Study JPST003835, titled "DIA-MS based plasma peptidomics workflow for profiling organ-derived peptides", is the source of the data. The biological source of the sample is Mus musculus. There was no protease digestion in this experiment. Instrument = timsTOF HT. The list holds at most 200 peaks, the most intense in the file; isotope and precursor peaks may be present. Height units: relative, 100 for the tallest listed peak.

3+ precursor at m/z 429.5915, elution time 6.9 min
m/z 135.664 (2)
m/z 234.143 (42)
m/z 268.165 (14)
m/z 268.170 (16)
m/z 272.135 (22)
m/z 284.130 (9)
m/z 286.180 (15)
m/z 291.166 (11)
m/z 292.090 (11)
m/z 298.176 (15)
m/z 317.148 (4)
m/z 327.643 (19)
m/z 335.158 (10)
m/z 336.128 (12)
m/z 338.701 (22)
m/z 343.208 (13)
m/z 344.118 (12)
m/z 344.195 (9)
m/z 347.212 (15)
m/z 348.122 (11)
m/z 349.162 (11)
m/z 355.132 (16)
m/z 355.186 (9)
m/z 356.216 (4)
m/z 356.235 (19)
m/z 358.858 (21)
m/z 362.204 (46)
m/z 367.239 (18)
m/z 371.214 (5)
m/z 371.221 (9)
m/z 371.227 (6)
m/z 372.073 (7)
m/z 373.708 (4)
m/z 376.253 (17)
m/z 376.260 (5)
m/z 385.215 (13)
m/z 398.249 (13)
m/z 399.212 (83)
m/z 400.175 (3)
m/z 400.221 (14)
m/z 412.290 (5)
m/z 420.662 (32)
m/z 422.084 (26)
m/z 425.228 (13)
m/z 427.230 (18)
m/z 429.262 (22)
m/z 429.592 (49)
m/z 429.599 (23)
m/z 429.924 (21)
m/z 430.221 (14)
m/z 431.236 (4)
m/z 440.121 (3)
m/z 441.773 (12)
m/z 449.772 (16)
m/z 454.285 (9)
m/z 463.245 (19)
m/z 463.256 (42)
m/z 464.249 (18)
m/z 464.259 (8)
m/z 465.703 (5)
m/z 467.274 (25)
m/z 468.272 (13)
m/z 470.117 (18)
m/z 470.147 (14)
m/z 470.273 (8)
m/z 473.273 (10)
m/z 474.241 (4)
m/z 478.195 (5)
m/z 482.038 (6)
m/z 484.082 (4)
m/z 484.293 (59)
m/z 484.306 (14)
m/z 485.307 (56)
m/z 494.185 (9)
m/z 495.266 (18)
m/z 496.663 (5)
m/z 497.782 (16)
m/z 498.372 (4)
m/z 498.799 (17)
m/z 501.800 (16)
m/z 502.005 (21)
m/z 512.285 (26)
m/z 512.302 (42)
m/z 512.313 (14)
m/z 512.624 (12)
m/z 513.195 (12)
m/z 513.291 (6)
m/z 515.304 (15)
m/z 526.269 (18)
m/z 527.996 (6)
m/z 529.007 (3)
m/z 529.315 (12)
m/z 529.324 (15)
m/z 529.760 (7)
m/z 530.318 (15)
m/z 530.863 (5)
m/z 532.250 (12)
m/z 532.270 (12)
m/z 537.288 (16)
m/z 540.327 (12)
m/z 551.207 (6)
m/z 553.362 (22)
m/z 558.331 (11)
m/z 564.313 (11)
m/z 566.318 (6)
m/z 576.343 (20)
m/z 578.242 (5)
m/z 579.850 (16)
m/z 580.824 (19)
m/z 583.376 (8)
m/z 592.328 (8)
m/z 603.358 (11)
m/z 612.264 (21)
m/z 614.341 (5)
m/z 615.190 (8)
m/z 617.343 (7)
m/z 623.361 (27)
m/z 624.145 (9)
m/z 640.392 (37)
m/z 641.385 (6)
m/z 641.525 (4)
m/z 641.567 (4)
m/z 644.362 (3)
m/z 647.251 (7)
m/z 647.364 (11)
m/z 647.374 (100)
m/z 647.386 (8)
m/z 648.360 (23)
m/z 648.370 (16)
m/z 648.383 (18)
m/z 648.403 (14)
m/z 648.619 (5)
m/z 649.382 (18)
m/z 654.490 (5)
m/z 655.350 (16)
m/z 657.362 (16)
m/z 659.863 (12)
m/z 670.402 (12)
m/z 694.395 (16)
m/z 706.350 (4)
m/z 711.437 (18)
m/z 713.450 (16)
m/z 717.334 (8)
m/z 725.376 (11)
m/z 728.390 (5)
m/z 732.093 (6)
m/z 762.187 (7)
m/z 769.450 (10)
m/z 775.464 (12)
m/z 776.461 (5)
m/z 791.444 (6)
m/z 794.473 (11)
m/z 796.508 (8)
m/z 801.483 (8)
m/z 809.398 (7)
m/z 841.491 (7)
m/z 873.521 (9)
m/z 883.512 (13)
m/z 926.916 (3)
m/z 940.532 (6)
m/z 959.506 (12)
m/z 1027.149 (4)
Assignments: 234.143 (y2), 291.166 (y3), 362.204 (y4), 463.256 (y5), 576.343 (y6), 647.374 (y7), 775.464 (y8), 501.800 (y10++), 530.318 (y11++), 399.212 (b4), 512.302 (b5), 640.392 (b6), 711.437 (b7), 356.216 (b7++), 498.799 (b10++), 344.195 (y4-H2O), 558.331 (y6-H2O), 495.266 (b5-NH3), 623.361 (b6-NH3), 694.395 (b7-NH3), 347.212 (b7-H2O++), 454.285 (b9-H2O++), 371.214 (a4), 429.592 (prec+++), 268.165 (internal-AIT-H2O), 286.180 (internal-AIT), 317.148 (internal-TAGS), 429.924 (prec+++ 13C), 464.259 (y5 13C), 776.461 (y8 13C)
Possible sequences:
1) RAGNLKAITAGSK [0.99]
Elemental formula: C54H99N19O17
Precursor mass error: +4.7 ppm
Matched intensity: 31%
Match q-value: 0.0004